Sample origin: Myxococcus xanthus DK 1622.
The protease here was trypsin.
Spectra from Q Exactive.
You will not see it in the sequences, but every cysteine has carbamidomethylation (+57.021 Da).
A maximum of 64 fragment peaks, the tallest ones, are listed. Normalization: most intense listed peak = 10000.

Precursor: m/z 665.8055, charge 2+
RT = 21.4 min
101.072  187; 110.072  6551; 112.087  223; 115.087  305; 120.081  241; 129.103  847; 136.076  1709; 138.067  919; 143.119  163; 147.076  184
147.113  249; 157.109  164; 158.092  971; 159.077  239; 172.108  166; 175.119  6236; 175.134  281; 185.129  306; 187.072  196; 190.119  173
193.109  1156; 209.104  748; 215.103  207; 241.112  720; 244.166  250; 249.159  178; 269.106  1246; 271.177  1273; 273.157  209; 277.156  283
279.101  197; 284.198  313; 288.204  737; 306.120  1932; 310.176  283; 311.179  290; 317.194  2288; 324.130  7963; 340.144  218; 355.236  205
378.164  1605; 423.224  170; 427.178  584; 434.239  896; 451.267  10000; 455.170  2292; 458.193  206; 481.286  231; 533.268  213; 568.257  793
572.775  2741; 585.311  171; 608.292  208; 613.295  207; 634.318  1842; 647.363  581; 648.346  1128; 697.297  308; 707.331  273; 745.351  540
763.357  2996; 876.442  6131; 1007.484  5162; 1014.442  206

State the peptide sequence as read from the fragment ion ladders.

The precursor ion at m/z 665.8055 carries charge 2+, so its neutral mass is 1329.596 Da.

We read the y series from the C-terminus, starting from water plus a proton (19.018):
y1 175.119: +156.101 = R
y3 317.194: +142.075 = maybe A + A
y5 533.268: +216.074 = tentatively D + T, or E + S, order unknown
y6 634.318: +101.050 = T
y7 763.357: +129.039 = E
y8 876.442: +113.085 = L/I
y9 1007.484: +131.042 = M
Step from the final y ion to the whole peptide (MH+): 323.12 = tentatively H + W, order unknown

The b series goes from the N-terminus, and its starting value is a proton (1.007):
b ion 187.072: +186.065 = tentatively W, or A + D, or E + G, order unknown
b ion 324.130: +137.058 = H
b ion 455.170: +131.040 = M
b ion 568.257: +113.087 = L/I
b ion 697.297: +129.040 = E

What the steps support is {186.065}HMLET{216.074}{142.075}R; they leave the rest open. Mass does not tell L from I, so L stands for either.

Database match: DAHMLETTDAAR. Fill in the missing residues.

186.065: DA, 186.064 by calculation
216.074: TD, 216.075 by calculation
142.075: AA, 142.074 by calculation
Peptide mass: 1329.598 Da (calculated).

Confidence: 0.99
Fragment assignments: 110.07 H immonium, 112.09 R-NH3 immonium, 157.11 y1-H2O, 158.09 y1-NH3, 159.08 a2, 175.12 y1, 187.07 b2, 209.10 internal-AH, 241.11 internal-HM-CO, 269.11 internal-HM, 306.12 b3-H2O, 317.19 y3, 324.13 b3, 340.14 b6-H2O++, 427.18 a4, 455.17 b4, 533.27 y5, 568.26 b5, 572.78 y10++, 608.29 y11++, 634.32 y6, 697.30 b6, 745.35 y7-H2O, 763.36 y7, 876.44 y8, 1007.48 y9